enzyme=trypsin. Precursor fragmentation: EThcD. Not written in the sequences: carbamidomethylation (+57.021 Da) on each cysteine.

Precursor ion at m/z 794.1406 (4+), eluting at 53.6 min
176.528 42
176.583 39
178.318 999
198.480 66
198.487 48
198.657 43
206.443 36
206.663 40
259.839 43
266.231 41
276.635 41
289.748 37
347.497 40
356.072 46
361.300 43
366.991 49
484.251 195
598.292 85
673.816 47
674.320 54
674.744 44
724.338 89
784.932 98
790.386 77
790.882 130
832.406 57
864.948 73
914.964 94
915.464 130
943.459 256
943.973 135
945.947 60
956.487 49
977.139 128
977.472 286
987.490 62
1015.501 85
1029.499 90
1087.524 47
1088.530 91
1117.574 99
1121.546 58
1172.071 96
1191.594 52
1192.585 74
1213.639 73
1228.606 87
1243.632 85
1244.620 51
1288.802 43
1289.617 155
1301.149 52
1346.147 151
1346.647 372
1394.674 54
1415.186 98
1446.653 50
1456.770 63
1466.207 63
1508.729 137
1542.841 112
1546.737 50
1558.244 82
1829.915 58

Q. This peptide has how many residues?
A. 32 residues long.

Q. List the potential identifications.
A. VETHNHPTAIAPFPGAATGSGGEIRDEGATGR - 0.99

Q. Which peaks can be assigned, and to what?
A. z28^2 M+1 (1346.65), z30^3 M+1 (977.47), z29^3 (943.46), c4 (484.25), z28^2 (1346.15), c31^2 (1508.73), c19^2 (943.97), c18^2 (915.46), z30^3 (977.14), c10 (1117.57), z25^2 (1172.07), z10+H (1088.53), z22^2 (1029.50), y26^2 (1228.61), c25^2 (1243.63), c5 (598.29), c17^2 (864.95), c20^2 (987.49), c18 (1829.92), z24^2 (1121.55), c7 (832.41), c26^2 (1301.15), z15 (1446.65), y9-H2O (956.49), z10 (1087.52)

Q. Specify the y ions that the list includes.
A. y26.

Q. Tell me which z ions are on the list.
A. z10, z15, z22, z24, z25, z28, z29 and z30.